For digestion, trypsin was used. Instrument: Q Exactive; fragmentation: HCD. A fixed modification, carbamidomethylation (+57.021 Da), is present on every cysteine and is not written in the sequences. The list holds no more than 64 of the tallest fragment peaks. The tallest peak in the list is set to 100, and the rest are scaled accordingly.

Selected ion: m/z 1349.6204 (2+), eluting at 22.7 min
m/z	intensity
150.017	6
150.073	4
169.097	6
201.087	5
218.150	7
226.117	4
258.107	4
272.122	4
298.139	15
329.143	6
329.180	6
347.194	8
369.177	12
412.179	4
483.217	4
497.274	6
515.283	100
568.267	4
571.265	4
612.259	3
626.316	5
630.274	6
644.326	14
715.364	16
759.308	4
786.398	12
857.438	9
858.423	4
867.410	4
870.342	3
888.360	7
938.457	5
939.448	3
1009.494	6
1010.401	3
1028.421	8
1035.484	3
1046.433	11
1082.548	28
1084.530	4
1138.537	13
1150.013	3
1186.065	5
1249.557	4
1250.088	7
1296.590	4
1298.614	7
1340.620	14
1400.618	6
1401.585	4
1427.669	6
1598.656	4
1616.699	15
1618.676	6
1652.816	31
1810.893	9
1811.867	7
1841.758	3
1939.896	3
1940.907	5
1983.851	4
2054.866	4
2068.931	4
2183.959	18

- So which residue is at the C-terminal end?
  Lysine, written K.

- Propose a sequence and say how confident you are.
  - AEGAATEEEGTPKESEPQAAAEPAEAK, probability 99%

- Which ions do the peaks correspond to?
  y2 218.150, y3 347.194, y5 515.283, y6 644.326, y7 715.364, y8 786.398, y9 857.438, y11 1082.548, y13 1298.614, y14 1427.669, y16 1652.816, y18 1810.893, b2 201.087, b3 258.107, b4 329.143, b7 630.274, b8 759.308, b9 888.360, b11 1046.433, b14 1400.618, b16 1616.699, b20 1983.851, b22 2183.959, y3-H2O 329.180, y5-H2O 497.274, y6-H2O 626.316, b6-H2O 483.217, b7-H2O 612.259, b9-H2O 870.342, b11-H2O 1028.421, p-H2O++ 1340.620, internal-PA 169.097, internal-PQ 226.117, internal-AAE 272.122, internal-AEP 298.139, internal-AAEP 369.177

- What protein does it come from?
  Brain acid soluble protein 1 (BASP1, P80723), residues 26 to 52.

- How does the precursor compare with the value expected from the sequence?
  Since the calculated m/z is 1349.6199, the error works out to +0.3 ppm.

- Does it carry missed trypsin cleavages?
  1: after K13.

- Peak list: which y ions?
  y2, y3, y5, y6, y7, y8, y9, y11, y13, y14, y16 and y18.